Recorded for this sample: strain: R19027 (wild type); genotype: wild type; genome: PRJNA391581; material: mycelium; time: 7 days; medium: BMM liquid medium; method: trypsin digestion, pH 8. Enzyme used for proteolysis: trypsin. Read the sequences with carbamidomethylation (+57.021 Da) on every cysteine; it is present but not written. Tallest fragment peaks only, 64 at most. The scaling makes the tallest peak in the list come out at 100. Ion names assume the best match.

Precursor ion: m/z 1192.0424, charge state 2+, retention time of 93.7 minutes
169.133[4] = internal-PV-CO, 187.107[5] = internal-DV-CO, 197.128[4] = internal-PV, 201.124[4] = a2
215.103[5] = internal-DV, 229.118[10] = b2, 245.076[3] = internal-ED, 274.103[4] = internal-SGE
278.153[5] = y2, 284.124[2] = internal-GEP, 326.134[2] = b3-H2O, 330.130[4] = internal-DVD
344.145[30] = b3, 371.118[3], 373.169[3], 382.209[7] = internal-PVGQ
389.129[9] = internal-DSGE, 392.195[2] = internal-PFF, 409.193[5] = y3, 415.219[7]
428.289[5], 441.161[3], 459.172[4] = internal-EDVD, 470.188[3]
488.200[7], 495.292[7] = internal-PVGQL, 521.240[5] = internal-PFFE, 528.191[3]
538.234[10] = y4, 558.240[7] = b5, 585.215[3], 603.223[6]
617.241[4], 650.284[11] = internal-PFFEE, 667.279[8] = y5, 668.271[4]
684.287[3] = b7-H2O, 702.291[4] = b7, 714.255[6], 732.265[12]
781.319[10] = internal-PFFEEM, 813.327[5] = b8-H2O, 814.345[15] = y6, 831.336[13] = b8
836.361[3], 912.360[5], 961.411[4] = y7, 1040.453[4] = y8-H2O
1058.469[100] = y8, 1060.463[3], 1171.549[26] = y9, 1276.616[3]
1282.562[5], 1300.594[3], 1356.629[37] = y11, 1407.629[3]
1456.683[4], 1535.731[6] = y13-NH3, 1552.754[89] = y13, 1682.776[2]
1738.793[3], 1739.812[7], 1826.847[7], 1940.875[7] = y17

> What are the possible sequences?
VEDVDSGEPVGQLPFFEEMMK (0.99)